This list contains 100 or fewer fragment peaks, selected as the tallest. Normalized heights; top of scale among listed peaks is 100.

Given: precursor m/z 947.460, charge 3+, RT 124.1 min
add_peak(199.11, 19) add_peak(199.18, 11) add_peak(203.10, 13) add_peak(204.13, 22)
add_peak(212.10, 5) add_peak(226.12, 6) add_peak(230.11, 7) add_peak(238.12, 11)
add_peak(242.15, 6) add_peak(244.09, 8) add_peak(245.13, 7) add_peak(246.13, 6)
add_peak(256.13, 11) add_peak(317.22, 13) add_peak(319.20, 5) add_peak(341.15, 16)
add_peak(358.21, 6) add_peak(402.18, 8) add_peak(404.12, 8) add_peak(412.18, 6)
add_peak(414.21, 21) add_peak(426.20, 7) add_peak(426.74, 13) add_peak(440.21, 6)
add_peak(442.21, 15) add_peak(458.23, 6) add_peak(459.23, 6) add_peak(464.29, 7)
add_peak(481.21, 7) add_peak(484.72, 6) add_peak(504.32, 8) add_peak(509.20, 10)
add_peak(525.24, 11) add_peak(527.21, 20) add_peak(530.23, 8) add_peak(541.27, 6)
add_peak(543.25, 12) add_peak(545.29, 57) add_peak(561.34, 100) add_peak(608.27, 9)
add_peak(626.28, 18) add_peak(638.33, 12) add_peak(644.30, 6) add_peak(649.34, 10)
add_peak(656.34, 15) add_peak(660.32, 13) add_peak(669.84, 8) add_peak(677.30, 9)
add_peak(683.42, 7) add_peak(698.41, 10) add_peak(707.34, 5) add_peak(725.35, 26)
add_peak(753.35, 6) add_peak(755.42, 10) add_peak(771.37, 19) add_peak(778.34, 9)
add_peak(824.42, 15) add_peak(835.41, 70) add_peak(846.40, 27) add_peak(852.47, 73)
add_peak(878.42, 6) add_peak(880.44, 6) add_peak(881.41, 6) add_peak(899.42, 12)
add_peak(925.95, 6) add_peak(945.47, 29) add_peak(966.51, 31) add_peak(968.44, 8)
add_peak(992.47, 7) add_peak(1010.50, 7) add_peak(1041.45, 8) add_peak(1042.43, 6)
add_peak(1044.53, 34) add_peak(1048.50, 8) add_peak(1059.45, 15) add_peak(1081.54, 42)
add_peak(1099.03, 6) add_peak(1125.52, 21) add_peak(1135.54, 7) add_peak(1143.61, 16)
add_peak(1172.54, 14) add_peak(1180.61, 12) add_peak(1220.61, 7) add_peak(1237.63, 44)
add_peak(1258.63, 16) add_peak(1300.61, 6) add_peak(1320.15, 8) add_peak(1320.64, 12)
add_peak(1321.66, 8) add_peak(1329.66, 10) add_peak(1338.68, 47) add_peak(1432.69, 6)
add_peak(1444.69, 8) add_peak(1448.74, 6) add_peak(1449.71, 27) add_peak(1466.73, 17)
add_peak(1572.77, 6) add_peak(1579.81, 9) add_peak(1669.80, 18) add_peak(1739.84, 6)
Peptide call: unassigned

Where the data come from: The sample originates from Mus musculus. Sample conditions: genotype: wild type. Cleaved with trypsin. Fragmentation was carried out by HCD, with Q Exactive Plus as the instrument.